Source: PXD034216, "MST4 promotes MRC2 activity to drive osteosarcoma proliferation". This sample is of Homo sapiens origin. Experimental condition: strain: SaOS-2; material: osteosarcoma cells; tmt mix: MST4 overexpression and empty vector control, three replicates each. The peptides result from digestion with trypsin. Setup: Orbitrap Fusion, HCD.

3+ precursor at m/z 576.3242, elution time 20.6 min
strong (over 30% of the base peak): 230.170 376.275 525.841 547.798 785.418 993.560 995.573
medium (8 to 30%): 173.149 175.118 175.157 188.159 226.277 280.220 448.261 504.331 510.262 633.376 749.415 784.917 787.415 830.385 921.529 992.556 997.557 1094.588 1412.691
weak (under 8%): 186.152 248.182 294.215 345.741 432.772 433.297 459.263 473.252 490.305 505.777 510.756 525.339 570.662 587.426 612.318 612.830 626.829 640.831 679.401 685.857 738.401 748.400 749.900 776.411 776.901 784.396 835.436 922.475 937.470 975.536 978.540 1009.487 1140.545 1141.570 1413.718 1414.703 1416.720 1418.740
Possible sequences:
1. (+229.16)-K(+229.16)MSSSDEGAK(+229.16) [confident, 99%]
Modifications: a TMT 6/10/11-plex tag on the N-terminus, a TMT 6/10/11-plex tag on K1 and a TMT 6/10/11-plex tag on K10
Chemical formula: C64[13C]12H130N15[15N]3O24S
Precursor error: -1.9 ppm
Explained intensity: 34%
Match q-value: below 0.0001
Protein's organism: Homo sapiens
Neutral mass: 1725.951 Da
Stretches of unproven order: none
Fragment annotation:
intact tag: 230.170
b1(2+): 294.215
y1: 376.275
y3: 504.331
b6(2+): 547.798
b1: 587.426
b7(2+): 612.318
y4: 633.376
b8(2+): 640.831
y5: 748.400
y6: 835.436
y7: 922.475
y8: 1009.487
b6: 1094.588
y9: 1140.545